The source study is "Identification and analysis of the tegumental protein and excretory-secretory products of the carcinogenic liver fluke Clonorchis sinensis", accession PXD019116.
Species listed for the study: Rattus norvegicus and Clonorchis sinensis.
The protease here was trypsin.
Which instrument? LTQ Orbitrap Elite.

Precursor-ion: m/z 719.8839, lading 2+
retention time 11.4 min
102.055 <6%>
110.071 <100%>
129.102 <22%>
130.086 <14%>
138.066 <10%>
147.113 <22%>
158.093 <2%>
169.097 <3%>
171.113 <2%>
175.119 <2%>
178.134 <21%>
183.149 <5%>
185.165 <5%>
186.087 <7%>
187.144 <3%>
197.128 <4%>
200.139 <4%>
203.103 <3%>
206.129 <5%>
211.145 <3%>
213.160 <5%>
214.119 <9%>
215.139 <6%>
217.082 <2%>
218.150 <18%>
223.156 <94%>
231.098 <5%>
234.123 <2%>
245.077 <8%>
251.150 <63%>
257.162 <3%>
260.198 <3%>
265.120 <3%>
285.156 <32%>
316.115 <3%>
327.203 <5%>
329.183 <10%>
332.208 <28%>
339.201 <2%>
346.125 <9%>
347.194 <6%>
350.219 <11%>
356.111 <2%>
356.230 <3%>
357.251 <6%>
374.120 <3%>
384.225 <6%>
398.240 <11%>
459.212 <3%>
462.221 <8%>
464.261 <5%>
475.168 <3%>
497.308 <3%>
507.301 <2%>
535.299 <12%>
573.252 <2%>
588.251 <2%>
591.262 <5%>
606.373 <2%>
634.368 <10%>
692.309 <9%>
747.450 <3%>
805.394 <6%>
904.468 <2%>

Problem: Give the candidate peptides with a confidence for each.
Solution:
1) HLVNAVLTEDEAK, very strong

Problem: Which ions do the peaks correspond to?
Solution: 147.11 is y1, 218.15 is y2, 347.19 is y3, 462.22 is y4, 591.26 is y5, 692.31 is y6, 805.39 is y7, 904.47 is y8, 251.15 is b2, 350.22 is b3, 464.26 is b4, 535.30 is b5, 634.37 is b6, 747.45 is b7, 129.10 is y1-18, 130.09 is y1-17, 200.14 is y2-18, 329.18 is y3-18, 573.25 is y5-18, 332.21 is b3-18, 223.16 is a2, 507.30 is a5, 606.37 is a6, 158.09 is int. NA-28, 171.11 is int. AV, 185.17 is int. LV-28, 186.09 is int. NA, 187.14 is int. LT-28, 197.13 is int. LT-18, 203.10 is int. TE-28, 213.16 is int. LV, 214.12 is int. VN, 215.14 is int. LT, 217.08 is int. ED-28, 231.10 is int. TE, 245.08 is int. ED, 285.16 is int. VNA, 316.12 is int. DEA, 327.20 is int. LVN, 346.13 is int. TED, 356.11 is int. EDE-18, 374.12 is int. EDE, 384.23 is int. VNAV, 398.24 is int. LVNA, 459.21 is int. LTED, 475.17 is int. TEDE, 102.06 is imm. E, 110.07 is imm. H

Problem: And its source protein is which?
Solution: Iso-1-cytochrome c (CSKR_100245, A0A8T1MK39, Clonorchis sinensis), residues 107 to 119.

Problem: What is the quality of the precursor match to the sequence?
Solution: That is an error of +4.8 ppm, since the calculated m/z is 719.8805.

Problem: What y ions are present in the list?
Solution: y1, y2, y3, y4, y5, y6, y7 and y8.

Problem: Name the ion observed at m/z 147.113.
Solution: It is y1 at m/z 147.113: the last residue (K), charge 1+.